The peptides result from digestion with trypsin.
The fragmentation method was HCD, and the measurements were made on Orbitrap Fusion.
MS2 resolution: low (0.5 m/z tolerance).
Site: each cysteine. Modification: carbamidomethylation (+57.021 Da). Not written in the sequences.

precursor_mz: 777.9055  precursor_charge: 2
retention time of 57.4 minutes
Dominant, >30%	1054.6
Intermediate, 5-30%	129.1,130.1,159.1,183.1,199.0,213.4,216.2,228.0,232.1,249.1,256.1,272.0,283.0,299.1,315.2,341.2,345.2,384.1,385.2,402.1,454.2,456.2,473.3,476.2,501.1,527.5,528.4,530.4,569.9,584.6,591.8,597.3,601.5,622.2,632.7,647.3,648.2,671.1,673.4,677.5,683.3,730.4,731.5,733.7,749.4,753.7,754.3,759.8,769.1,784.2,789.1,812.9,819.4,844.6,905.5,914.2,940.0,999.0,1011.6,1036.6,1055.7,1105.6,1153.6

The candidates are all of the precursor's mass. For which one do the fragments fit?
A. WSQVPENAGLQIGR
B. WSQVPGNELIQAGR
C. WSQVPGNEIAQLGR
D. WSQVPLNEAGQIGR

Choice D (WSQVPLNEAGQIGR). Matches among the b and y ions: 8 for A, 8 for B, 10 for C and 12 for D.

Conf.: secure
Peaks accounted for:
m/z 232.1: y2+
m/z 256.1: b2-H2O+
m/z 345.2: y3+
m/z 384.1: b3-H2O+
m/z 402.1: b3+
m/z 473.3: y4+
m/z 501.1: b4+
m/z 530.4: y5+
m/z 601.5: y6+
m/z 683.3: a6+
m/z 730.4: y7+
m/z 769.1: precursor-H2O++
m/z 844.6: y8+
m/z 1036.6: y10-H2O+
m/z 1054.6: y10+
m/z 1055.7: y10+ M+1
m/z 1153.6: y11+